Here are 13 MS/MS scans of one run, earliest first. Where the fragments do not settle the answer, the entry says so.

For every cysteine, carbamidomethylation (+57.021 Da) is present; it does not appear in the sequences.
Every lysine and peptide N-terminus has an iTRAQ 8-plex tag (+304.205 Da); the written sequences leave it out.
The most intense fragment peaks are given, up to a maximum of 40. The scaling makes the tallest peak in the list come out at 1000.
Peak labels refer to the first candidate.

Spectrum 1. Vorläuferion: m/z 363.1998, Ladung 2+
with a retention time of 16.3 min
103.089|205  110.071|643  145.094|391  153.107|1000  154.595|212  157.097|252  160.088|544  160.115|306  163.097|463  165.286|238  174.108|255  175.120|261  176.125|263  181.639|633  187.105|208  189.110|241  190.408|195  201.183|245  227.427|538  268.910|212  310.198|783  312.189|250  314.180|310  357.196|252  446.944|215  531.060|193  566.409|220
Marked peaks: none
Leading candidate: no reliable match

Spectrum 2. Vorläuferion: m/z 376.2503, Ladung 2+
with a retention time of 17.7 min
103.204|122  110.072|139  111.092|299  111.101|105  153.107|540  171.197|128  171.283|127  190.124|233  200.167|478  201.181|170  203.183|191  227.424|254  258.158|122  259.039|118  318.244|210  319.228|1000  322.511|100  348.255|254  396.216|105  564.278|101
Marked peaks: none
Leading candidate: no peptide assigned

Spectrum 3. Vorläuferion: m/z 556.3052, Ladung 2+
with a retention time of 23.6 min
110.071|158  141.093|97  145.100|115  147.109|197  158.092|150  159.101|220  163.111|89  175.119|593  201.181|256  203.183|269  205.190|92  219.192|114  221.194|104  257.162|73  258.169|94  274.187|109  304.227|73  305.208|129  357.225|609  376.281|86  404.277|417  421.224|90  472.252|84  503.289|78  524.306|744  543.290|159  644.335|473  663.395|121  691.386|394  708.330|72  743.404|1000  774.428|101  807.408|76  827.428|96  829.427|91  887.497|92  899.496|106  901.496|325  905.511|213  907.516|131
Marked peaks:
ion	m/z
y1	175.119
y2	274.187
y3	421.224
y6	708.330
b1	404.277
b4	691.386
y1-NH3	158.092
y2-NH3	257.162
y3-CH4SO	357.225
y4-CH4SO	472.252
y5-CH4SO	543.290
y6-CH4SO	644.335
b5-CH4SO	774.428
a1	376.281
a4	663.395
precursor-CH4SO++	524.306
Leading candidate: VTADM[+15.9949]VR
ID confidence: 65%
Runners-up: anything else [35%]

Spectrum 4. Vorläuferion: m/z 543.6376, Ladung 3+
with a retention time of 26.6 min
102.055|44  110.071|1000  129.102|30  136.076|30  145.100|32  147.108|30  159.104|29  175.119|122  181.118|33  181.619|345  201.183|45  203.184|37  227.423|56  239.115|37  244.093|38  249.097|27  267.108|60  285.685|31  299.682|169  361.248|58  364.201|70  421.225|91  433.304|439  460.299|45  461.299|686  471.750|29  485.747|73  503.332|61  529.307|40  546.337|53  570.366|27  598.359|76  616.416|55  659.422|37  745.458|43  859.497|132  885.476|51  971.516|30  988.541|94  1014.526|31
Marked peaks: none
Leading candidate: unassigned

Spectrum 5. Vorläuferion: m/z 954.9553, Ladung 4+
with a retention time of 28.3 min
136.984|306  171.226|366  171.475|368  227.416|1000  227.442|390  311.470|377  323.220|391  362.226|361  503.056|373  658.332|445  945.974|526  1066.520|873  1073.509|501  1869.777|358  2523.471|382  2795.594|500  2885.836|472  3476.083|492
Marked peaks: none
Leading candidate: unassigned

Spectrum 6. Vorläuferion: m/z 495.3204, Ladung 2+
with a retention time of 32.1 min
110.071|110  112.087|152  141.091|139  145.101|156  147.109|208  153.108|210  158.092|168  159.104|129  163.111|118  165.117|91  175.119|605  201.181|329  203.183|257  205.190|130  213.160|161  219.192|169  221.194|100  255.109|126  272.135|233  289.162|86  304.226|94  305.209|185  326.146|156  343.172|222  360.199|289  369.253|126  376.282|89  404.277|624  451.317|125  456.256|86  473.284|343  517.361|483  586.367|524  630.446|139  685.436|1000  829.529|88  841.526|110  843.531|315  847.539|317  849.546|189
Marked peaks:
ion	m/z
y1	175.119
y3	289.162
y5	473.284
y6	586.367
b1	404.277
b2	517.361
y1-NH3	158.092
y3-NH3	272.135
y5-NH3	456.256
a1	376.282
Imm-R-NH3	112.087
Leading candidate: VLALGGR
ID confidence: 40%
Runners-up: VLLAGGR [15%]; anything else [45%]
The order of two neighbouring residues is in doubt.

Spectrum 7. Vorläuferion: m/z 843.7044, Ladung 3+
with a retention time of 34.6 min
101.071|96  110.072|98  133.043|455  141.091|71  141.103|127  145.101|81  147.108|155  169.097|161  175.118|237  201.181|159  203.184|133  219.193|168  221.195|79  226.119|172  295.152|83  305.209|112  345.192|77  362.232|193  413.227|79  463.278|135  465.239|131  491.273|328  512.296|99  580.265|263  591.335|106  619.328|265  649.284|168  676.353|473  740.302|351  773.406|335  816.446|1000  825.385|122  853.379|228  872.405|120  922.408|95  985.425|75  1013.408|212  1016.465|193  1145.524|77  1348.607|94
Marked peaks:
ion	m/z
y1	175.118
y3	413.227
y4	512.296
y7	872.405
y9	1016.465
y12	1348.607
b1	465.239
b2	580.265
b3	740.302
b4	853.379
b5	1013.408
y2-NH3	295.152
a4	825.385
a5	985.425
internal PAG	226.119
Imm-Q	101.071
Imm-H	110.072
Imm-C(cam)	133.043
Leading candidate: CDCICPAGFQGSACEVTHR
ID confidence: 99%
Runners-up: none

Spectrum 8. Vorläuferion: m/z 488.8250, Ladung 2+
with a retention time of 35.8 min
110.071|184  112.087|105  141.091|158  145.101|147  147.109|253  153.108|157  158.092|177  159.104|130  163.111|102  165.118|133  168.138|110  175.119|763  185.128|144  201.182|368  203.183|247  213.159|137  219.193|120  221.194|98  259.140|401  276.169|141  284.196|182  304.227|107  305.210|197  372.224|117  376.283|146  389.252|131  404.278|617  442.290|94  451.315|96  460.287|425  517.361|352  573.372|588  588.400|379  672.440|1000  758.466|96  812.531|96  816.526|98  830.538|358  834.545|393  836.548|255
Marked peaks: none
Leading candidate: unknown

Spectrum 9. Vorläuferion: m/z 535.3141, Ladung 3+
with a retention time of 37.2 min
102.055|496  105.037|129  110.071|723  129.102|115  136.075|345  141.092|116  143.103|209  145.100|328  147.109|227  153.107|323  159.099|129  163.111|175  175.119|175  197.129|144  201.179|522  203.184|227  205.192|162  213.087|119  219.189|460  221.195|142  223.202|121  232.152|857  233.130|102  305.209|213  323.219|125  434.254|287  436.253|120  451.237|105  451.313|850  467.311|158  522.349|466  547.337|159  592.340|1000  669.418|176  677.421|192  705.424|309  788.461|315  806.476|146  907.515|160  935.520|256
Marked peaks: none
Leading candidate: not identified

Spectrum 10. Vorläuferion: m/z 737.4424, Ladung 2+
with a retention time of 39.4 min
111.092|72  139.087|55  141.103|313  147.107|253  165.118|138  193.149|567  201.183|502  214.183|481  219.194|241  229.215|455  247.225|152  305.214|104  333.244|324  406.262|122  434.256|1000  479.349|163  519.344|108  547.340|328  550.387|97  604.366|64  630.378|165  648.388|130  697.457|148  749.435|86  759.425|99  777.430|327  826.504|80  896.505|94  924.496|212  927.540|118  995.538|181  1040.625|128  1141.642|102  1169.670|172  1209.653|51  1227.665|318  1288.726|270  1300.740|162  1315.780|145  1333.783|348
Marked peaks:
ion	m/z
y2	550.387
y3	697.457
y4	826.504
y5	927.540
y6	1040.625
b1	434.256
b2	547.340
b3	648.388
b4	777.430
b5	924.496
b3-H2O	630.378
b4-H2O	759.425
a1	406.262
a2	519.344
a4	749.435
a5	896.505
cleaved tag	305.214
Leading candidate: EITEFVK
ID confidence: 45%
Runners-up: anything else [55%]

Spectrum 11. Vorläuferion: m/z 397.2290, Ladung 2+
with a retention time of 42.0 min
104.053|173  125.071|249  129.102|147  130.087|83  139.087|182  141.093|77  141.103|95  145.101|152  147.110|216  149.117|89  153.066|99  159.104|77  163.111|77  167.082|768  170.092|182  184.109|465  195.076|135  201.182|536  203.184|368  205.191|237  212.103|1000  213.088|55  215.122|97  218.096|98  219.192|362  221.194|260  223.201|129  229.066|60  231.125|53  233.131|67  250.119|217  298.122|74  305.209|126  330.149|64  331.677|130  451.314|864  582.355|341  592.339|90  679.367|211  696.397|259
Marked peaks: none
Leading candidate: no confident match

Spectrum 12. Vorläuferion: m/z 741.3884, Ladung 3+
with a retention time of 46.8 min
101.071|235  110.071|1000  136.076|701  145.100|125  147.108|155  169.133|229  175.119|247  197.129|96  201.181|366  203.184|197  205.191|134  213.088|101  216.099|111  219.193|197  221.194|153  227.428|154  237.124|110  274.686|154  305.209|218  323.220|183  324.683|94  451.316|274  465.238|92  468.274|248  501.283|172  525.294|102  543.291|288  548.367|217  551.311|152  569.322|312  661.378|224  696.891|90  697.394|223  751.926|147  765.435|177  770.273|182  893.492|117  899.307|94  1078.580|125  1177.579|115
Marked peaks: none
Leading candidate: not identified

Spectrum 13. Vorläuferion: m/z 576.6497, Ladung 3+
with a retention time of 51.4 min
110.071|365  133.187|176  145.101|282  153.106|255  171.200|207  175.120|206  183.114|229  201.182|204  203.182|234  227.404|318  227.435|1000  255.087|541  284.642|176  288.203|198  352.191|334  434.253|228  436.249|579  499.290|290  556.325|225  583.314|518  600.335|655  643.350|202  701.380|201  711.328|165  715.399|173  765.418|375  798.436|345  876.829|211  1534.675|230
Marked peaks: none
Leading candidate: unassigned

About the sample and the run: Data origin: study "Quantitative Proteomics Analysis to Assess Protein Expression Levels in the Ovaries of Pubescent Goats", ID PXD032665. The sample comes from Capra hircus. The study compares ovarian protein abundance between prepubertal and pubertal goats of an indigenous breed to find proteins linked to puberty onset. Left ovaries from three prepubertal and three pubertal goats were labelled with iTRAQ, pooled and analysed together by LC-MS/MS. Ovarian proteins extracted, trypsin digested, iTRAQ labelled and pooled; Easy-nLC 1200 C18 nano-LC (60 min gradient) coupled to Orbitrap Exploris 480, nano-ESI positive, data-dependent acquisition with HCD. Recorded for this sample: strain: Anhui white goat; material: ovary; itraq mix: prepubertal and pubertal ovaries. The peptides come from proteins digested with trypsin.